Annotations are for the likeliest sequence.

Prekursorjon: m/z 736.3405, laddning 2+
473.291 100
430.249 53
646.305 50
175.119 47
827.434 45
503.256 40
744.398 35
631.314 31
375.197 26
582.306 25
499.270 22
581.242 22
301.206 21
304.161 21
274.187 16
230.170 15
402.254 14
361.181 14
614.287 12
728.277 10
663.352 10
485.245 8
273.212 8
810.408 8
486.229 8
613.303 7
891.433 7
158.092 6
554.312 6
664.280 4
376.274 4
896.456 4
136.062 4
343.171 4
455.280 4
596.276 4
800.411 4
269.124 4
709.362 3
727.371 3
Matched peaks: 175.119 y1, 304.161 y2, 375.197 y3, 503.256 y4, 631.314 y5, 744.398 y6, 891.433 y7, 301.206 b1, 430.249 b2, 581.242 b3, 728.277 b4, 158.092 y1-NH3, 485.245 y4-H2O, 486.229 y4-NH3, 613.303 y5-H2O, 614.287 y5-NH3, 727.371 y6-NH3, 827.434 y7-CH4SO, 664.280 b4-CH4SO, 273.212 a1, 402.254 a2, 230.170 intact tag
Suggested sequence: [TMT6plex]-AEC[Trioxidation]M[Oxidation]LQQAER
Certainty: 90%
Runners-up: none close
Modified residues: a TMT 6/10/11-plex tag on the N-terminus, trioxidation on C3 and oxidation on M4
Formula: C54[13C]4H99N16[15N]O23S2
Bond coverage: 9 of 9
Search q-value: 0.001
Protein's organism: Homo sapiens
Order not fixed by the main ion series: none

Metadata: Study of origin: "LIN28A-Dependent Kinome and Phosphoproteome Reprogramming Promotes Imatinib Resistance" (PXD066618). The sample was taken from Homo sapiens. Conditions of this sample: material: cells; medium: IMDM with GlutaMAX and 10% fetal bovine serum; extract: pSer/pThr phosphopeptides (Ti4+-IMAC). Peptides were generated by digestion with trypsin. Note that the data were acquired on Q Exactive Plus with HCD fragmentation.